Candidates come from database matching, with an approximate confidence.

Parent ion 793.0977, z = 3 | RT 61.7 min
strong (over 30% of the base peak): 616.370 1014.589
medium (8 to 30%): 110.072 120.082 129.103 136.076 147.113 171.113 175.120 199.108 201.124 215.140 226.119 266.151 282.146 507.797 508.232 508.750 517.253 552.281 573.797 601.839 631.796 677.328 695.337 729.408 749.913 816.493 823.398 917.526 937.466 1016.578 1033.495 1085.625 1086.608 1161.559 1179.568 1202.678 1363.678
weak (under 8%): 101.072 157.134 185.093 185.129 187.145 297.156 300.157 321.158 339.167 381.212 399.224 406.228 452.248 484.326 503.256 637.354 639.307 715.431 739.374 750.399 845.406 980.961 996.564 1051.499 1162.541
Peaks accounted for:
* 101.072 = a2
* 129.103 = y1-H2O
* 147.113 = y1
* 157.134 = internal LA-CO
* 171.113 = internal PT-CO
* 185.093 = internal SP
* 185.129 = internal LA
* 187.145 = internal TL-CO
* 199.108 = internal PT
* 201.124 = y2-NH3
* 215.140 = internal TL
* 226.119 = b3
* 266.151 = internal APP
* 282.146 = internal PSP
* 300.157 = internal PTT
* 339.167 = internal PSPG
* 399.224 = internal PTTV
* 406.228 = y4
* 507.797 = y10++
* 552.281 = b7
* 616.370 = y6
* 639.307 = b8
* 715.431 = y7
* 729.408 = y15++
* 816.493 = y8
* 823.398 = b10
* 917.526 = y9
* 996.564 = y10-H2O
* 1014.589 = y10
* 1085.625 = y11
* 1161.559 = b14-H2O
* 1179.568 = b14
* 1363.678 = b16
Proposed peptides:
1. GAPPAGTSPSPGTTLAPTTVPITSAK (almost certain, 99%)
Elemental formula: C104H173N27O36
Calculated monoisotopic mass: 2376.2537 Da
Precursor mass error: +7.4 ppm
Bond coverage: 14 of 25
Taxon: Homo sapiens

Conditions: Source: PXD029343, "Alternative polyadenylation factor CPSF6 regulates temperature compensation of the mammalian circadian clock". The sample analysed here came from Homo sapiens. Recorded for this sample: strain: U-2 OS; material: cells. Proteins were proteolysed with trypsin. The instrument was Q Exactive HF, and the fragmentation method was HCD.